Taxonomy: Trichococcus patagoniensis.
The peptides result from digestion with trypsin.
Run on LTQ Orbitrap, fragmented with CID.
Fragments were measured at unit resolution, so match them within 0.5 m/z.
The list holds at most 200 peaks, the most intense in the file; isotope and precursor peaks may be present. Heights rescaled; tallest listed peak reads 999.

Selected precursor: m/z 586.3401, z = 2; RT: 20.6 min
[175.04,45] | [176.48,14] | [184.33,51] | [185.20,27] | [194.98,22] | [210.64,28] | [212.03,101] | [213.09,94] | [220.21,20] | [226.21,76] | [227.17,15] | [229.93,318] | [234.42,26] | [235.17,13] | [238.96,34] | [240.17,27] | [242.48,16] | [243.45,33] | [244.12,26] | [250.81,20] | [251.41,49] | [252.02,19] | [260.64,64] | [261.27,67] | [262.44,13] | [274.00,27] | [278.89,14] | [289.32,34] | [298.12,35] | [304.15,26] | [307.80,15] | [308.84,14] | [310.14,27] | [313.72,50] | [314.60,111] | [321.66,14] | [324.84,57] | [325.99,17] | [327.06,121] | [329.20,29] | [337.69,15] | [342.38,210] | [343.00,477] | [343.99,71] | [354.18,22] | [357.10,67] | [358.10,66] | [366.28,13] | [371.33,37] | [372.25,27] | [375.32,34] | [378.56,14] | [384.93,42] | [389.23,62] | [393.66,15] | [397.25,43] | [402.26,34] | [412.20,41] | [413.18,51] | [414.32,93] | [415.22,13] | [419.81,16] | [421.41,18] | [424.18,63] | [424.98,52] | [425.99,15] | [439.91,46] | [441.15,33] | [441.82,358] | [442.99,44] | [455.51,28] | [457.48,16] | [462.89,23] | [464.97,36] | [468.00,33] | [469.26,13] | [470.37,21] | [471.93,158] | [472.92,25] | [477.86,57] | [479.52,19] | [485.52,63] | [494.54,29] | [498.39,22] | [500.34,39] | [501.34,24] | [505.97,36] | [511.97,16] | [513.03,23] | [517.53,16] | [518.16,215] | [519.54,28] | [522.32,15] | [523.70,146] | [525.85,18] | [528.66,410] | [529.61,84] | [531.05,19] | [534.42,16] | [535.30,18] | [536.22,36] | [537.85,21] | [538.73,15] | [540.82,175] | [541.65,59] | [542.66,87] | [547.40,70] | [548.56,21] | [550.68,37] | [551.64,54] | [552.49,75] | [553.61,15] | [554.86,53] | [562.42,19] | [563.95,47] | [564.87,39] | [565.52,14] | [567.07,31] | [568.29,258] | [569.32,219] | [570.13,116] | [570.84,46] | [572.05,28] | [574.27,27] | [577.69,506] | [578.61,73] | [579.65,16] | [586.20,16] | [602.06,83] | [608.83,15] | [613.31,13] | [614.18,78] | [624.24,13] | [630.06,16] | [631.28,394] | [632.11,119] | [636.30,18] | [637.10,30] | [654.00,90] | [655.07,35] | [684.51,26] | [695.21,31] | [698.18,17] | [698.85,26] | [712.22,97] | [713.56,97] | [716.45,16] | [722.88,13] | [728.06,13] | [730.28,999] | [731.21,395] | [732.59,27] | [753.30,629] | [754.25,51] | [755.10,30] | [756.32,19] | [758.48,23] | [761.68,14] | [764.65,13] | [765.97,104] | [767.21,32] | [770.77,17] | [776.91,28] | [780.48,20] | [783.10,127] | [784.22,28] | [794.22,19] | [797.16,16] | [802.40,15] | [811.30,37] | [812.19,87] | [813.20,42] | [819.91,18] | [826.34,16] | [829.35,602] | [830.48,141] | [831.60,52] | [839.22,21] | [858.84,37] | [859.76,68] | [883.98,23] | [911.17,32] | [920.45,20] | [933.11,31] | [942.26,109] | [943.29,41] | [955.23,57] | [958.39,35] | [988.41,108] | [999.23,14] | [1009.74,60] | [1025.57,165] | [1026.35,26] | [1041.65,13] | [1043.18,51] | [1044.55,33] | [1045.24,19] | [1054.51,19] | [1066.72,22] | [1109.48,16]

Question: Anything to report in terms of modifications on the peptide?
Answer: No modifications to list.

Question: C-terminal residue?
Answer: Lysine, i.e. K.

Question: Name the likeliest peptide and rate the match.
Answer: DNLVVLEKNK
Conf.: 99%
Could also be: nothing close

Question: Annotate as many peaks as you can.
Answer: {"212.03": "b2-H2O", "229.93": "b2", "343.00": "b3", "389.23": "y3", "441.82": "b4", "442.99": "b4 isotope", "471.93": "y8++", "518.16": "y4", "528.66": "y9++", "631.28": "y5", "632.11": "y5 isotope", "654.00": "b6", "655.07": "b6 isotope", "712.22": "y6-H2O", "730.28": "y6", "731.21": "y6 isotope", "783.10": "b7", "784.22": "b7 isotope", "829.35": "y7", "830.48": "y7 isotope", "942.26": "y8", "943.29": "y8 isotope", "1025.57": "b9"}

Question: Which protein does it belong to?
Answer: Glucose-1-phosphate adenylyltransferase (C8U37_105120, A0A2T5IN24), residues 368 to 377.

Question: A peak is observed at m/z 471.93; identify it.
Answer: You are looking at y8++ at m/z 471.93, which corresponds to the last 8 residues (LVVLEKNK), charge 2+.

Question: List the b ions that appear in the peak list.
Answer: b2, b3, b4, b6, b7 and b9.

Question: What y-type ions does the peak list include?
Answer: y3, y4, y5, y6, y7, y8 and y9.